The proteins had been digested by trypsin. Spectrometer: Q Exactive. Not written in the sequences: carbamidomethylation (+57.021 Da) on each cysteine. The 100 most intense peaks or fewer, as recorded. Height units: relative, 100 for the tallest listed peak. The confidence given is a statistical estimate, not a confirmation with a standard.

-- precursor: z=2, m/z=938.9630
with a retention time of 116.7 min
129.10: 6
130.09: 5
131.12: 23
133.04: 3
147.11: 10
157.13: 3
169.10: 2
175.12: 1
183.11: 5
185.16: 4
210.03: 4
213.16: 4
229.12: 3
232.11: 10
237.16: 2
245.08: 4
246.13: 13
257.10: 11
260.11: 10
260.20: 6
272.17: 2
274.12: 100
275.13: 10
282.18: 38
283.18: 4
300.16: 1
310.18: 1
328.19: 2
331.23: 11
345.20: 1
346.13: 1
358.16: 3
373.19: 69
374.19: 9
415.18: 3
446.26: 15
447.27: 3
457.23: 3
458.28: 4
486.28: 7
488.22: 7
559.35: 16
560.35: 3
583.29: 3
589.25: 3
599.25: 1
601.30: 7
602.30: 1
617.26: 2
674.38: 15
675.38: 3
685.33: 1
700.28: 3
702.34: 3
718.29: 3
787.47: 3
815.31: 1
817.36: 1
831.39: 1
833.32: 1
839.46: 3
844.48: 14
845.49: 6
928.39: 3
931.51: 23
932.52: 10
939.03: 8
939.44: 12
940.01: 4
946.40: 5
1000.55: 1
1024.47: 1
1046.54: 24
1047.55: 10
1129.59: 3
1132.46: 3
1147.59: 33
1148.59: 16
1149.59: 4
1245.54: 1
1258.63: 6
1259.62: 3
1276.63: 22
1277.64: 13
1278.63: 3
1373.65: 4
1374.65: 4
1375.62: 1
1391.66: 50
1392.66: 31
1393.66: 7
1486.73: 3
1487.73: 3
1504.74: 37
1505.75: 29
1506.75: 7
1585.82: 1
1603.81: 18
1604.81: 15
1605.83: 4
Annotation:
* 147.11 = y1+
* 260.20 = y2+
* 331.23 = y3+
* 446.26 = y4+
* 559.35 = y5+
* 674.38 = y6+
* 787.47 = y7+
* 844.48 = y8+
* 931.51 = y9+
* 1046.54 = y10+
* 1147.59 = y11+
* 1276.63 = y12+
* 1391.66 = y13+
* 1504.74 = y14+
* 1603.81 = y15+
* 274.12 = b2+
* 373.19 = b3+
* 486.28 = b4+
* 601.30 = b5+
* 831.39 = b7+
* 129.10 = y1-H2O+
* 130.09 = y1-NH3+
* 1129.59 = y11-H2O+
* 1258.63 = y12-H2O+
* 1373.65 = y13-H2O+
* 1486.73 = y14-H2O+
* 1585.82 = y15-H2O+
* 583.29 = b5-H2O+
* 246.13 = a2+
* 345.20 = a3+
* 458.28 = a4+
* 185.16 = int. VL-CO
* 213.16 = int. VL
* 229.12 = int. LD
* 232.11 = int. CV-CO
* 245.08 = int. DE
* 260.11 = int. CV
* 300.16 = int. IDA
* 328.19 = int. VLD
* 346.13 = int. DET
* 358.16 = int. LDE
* 415.18 = int. DIDA
* 457.23 = int. VLDE
* 488.22 = int. CVLD
* 133.04 = imm(C(cam))
* 275.13 = b2+ iso1
* 374.19 = b3+ iso1
* 447.27 = y4+ iso1
* 560.35 = y5+ iso1
* 602.30 = b5+ iso1
* 675.38 = y6+ iso1
* 845.49 = y8+ iso1
* 932.52 = y9+ iso1
* 1047.55 = y10+ iso1
* 1148.59 = y11+ iso1
* 1149.59 = y11+ iso2
* 1259.62 = y12-H2O+ iso1
* 1277.64 = y12+ iso1
* 1278.63 = y12+ iso2
* 1374.65 = y13-H2O+ iso1
* 1392.66 = y13+ iso1
* 1393.66 = y13+ iso2
* 1487.73 = y14-H2O+ iso1
* 1505.75 = y14+ iso1
* 1506.75 = y14+ iso2
* 1604.81 = y15+ iso1
Possible peptides:
1. LCVLDETDSGLDIDALK | 99%
Theoretical neutral mass: 1875.9136 Da
Cleavages seen: 15 of 16
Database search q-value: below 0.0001
Measured neutral mass: 1875.911 Da
Order taken from the database: L1-C2